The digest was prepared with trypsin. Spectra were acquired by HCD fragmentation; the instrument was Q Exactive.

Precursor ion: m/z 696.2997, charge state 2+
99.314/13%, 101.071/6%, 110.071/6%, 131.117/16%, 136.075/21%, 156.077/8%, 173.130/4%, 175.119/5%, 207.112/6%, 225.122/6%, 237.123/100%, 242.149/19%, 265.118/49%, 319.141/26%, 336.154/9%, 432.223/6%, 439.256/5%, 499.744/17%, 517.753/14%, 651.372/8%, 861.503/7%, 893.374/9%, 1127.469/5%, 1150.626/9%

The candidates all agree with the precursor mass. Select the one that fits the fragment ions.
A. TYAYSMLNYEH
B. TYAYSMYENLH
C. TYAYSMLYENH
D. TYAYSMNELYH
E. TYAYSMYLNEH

Candidate D. Per candidate, the matched b and y ions number 5 for A, 5 for B, 5 for C, 7 for D and 5 for E.

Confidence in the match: 0.99
Ions assigned: y1 = 156.077, y2 = 319.141, y3 = 432.223, y7 = 893.374, y9 = 1127.469, b2 = 265.118, b3 = 336.154, a2 = 237.123, imm H = 110.071, imm Y = 136.075